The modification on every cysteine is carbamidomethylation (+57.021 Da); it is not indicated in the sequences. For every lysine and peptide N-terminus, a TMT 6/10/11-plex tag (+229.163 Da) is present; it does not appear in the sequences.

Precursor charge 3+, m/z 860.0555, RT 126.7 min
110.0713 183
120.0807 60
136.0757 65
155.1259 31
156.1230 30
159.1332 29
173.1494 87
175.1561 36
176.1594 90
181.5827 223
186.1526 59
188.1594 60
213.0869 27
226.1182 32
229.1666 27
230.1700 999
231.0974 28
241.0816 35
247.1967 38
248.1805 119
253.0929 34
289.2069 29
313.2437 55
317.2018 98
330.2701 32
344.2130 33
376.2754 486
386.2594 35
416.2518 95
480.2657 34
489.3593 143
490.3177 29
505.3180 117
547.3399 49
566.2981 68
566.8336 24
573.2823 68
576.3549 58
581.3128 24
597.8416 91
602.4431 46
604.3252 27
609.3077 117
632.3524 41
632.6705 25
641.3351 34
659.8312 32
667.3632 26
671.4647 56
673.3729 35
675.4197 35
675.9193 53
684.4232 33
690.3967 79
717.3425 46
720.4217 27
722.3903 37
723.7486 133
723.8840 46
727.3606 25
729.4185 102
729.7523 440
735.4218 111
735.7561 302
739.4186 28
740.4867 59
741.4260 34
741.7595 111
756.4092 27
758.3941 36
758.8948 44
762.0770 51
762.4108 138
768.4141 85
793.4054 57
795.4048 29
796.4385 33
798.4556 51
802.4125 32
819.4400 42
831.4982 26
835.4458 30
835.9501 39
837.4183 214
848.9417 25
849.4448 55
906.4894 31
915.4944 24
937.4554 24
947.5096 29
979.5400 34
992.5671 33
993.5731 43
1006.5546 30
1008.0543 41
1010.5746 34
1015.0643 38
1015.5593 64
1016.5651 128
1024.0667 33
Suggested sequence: SYELDKS[Phospho]S[Phospho]NS[Phospho]S[Phospho]IIK
Estimated probability: 99%
Alternatives: nothing close
Elemental formula: C91[13C]12H175N20[15N]3O44P4
Theoretical neutral mass: 2577.1427 Da
Cleavages seen: 9 of 13
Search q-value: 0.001
Source protein: CWF21 domain-containing protein (PF3D7_1450700, Q8IKW9)
Measured neutral mass: 2577.145 Da
Residues whose order the peaks leave open: S7-S11
Labelled peaks: 376.2754 [y1], 489.3593 [y2], 602.4431 [y3], 317.2018 [b1], 480.2657 [b2], 609.3077 [b3], 722.3903 [b4], 837.4183 [b5], 597.8416 [b6 2+], 671.4647 [y4-H3PO4], 632.3524 [b7-H3PO4 2+], 289.2069 [a1], 581.3128 [a3], 136.0757 [immonium Y], 230.1700 [tag ion]

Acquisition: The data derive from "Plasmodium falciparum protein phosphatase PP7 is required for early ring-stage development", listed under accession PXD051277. Sample organism: Plasmodium falciparum 3D7. Sample conditions: strain: 3D7 DiCre PP7-HA:loxP; material: schizonts (saponin-lysed parasite pellet); medium: RPMI 1640 with Albumax II in human erythrocytes; extract: SMOAC phosphopeptide enrichment, basic reversed-phase fractionation; tmt channels: vehicle (DMSO) vs rapamycin-induced PP7 disruption, 5 each; fraction: fraction 4. For digestion, trypsin was used. The fragmentation method was HCD, and the measurements were made on Orbitrap Eclipse.